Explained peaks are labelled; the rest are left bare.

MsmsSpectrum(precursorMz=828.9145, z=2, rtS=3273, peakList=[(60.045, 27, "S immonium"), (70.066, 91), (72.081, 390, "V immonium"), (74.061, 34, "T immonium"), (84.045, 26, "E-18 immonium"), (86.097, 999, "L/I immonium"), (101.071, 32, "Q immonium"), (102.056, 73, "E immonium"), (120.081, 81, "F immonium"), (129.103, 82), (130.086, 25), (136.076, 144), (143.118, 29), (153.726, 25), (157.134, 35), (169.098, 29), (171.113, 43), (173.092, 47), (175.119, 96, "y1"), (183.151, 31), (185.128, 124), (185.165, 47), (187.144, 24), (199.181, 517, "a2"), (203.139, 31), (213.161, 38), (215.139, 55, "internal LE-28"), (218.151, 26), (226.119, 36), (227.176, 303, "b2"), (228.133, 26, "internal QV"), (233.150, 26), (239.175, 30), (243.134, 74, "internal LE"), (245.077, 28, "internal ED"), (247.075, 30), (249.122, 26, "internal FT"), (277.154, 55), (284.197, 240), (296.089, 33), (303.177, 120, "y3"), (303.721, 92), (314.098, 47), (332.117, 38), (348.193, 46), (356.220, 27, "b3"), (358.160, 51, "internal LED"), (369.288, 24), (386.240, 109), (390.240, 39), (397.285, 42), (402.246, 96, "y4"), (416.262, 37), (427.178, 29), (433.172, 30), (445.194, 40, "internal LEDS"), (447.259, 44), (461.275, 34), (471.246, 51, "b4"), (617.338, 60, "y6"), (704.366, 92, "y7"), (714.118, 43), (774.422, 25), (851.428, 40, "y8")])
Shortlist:
* LLEDSFTFSSQVGAR - 99%
Theoretical neutral mass: 1655.8155 Da | Precursor error: -0.6 ppm | Intensity explained: 63% | Cleavages seen: 9 of 14 | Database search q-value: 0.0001 | Protein match: Ribonucleoside-diphosphate reductase (FTRO_0060910, A0A3F3H4H7) | Organism: Fructobacillus tropaeoli | Measured neutral mass: 1655.814 Da | Residues the ladder does not order: S5-T7, S10-Q11, G13-A14

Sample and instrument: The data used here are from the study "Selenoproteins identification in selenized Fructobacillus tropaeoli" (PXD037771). Organism: Fructobacillus tropaeoli. Proteolytic enzyme: trypsin. MS2 spectra: HCD, acquired on Q Exactive HF.